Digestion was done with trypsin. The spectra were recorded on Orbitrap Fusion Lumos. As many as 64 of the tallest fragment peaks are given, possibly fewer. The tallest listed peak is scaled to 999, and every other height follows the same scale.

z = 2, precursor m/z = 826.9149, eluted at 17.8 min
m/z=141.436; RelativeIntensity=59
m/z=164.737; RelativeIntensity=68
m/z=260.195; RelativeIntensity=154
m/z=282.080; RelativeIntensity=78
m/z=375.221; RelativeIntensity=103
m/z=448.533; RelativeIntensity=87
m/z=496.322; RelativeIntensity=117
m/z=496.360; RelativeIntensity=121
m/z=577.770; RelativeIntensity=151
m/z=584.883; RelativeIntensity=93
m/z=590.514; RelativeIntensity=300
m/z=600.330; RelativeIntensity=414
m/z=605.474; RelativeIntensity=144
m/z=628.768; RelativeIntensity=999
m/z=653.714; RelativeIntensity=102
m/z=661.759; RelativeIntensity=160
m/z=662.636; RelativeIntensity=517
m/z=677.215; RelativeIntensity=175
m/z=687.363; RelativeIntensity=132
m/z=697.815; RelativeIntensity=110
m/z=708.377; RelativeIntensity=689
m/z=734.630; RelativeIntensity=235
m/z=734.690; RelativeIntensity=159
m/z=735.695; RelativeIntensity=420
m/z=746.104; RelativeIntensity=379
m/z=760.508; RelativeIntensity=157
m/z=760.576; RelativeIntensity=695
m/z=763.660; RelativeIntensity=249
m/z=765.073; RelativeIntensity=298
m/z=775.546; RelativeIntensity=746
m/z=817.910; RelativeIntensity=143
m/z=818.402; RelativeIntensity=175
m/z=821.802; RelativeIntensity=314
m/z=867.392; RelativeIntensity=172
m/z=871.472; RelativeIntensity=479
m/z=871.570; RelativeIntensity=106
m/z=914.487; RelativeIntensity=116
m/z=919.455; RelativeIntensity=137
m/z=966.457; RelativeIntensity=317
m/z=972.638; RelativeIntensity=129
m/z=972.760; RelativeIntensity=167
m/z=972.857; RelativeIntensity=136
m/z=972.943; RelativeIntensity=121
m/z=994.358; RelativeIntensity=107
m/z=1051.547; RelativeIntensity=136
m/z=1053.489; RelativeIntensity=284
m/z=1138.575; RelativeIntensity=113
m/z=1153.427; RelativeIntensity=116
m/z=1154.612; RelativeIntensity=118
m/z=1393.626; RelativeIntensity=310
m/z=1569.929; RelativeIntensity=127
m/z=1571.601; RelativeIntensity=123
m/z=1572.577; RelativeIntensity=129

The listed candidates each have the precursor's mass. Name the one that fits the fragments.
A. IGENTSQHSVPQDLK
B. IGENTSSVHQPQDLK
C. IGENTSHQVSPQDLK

IGENTSHQVSPQDLK, labeled C. For the b and y ions, the match counts are 8 for A, 7 for B and 11 for C.

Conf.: 99%
Ion assignments: y5 600.33 | b9 966.46 | b13 1393.63 | b10 1053.49 | parent-NH3++ 818.40 | b8 867.39 | y2 260.20 | parent-H2O++ 817.91 | y9 1051.55 | y6 687.36 | y8 914.49 | y10 1138.58 | y3 375.22